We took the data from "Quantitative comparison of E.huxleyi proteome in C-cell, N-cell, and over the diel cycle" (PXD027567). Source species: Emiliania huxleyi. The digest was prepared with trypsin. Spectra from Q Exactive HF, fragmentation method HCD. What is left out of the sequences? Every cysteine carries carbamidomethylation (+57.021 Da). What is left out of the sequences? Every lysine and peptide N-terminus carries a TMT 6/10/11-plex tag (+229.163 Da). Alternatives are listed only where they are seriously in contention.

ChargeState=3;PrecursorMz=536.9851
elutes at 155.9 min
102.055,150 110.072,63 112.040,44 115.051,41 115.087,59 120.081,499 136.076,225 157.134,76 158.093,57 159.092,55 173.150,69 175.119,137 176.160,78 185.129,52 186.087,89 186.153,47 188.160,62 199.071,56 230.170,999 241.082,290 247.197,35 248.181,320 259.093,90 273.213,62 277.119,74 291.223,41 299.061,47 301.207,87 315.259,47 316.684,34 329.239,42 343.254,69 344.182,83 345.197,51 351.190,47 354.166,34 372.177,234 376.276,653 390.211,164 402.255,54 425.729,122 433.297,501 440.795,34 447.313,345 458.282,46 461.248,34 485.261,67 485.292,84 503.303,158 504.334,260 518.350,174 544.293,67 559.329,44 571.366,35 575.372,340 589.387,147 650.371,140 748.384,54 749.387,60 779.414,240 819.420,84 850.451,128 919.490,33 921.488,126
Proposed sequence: ATTFEAALAAGK - high, 99%
Mods: only the fixed ones
Calculated mass: 1607.9289 Da
Mass error: +2.9 ppm
Matched intensity: 51%
Bonds covered: 11 of 11
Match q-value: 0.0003
Neutral mass: 1607.933 Da
Marked peaks:
| m/z | ion |
|---|---|
| 102.055 | imm. E |
| 120.081 | imm. F |
| 230.170 | tag ion |
| 273.213 | a_1 |
| 301.207 | b_1 |
| 376.276 | y_1 |
| 402.255 | b_2 |
| 433.297 | y_2 |
| 485.292 | b_3-H2O |
| 503.303 | b_3 |
| 504.334 | y_3 |
| 575.372 | y_4 |
| 650.371 | b_4 |
| 779.414 | b_5 |
| 850.451 | b_6 |
| 921.488 | b_7 |
Another precursor seems to contribute: AGEGFGAVLGAAK/3 at m/z 535.98, with y_2 447.313, y_3 518.350, b_4 544.293, b_6 748.384, b_7 819.420